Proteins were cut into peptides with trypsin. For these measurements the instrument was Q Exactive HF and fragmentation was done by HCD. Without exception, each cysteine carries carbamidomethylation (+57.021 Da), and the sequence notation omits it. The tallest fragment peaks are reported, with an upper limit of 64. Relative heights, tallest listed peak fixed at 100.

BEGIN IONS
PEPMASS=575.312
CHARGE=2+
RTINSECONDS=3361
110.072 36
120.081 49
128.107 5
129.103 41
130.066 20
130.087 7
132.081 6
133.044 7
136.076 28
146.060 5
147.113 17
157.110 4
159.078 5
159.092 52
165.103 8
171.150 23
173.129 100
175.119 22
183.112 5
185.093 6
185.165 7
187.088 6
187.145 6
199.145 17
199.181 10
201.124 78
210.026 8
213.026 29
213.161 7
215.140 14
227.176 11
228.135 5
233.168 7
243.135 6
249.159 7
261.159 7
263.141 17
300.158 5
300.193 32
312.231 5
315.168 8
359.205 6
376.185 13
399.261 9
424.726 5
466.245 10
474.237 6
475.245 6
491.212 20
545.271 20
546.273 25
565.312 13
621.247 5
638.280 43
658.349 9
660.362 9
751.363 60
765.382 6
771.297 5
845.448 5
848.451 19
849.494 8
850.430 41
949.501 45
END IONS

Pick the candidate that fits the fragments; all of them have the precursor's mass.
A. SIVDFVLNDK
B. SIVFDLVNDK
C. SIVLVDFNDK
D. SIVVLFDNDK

Option D, SIVVLFDNDK. The counts of b and y ions that match are 7 for A, 7 for B, 8 for C and 10 for D.

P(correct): 0.99
Identified fragments: 173.129 a2, 201.124 b2, 751.363 y6, 120.081 imm. F, 949.501 y8, 638.280 y5, 129.103 y1-H2O, 850.430 y7, 300.193 b3, 171.150 internal VV-CO, 491.212 y4, 199.145 internal VV, 147.113 y1, 376.185 y3, 466.245 y8-H2O^2, 399.261 b4, 185.165 internal IV-CO, 261.159 internal LF, 213.161 internal IV, 130.087 y1-NH3, 312.231 internal IVV, 183.112 b2-H2O, 621.247 y5-NH3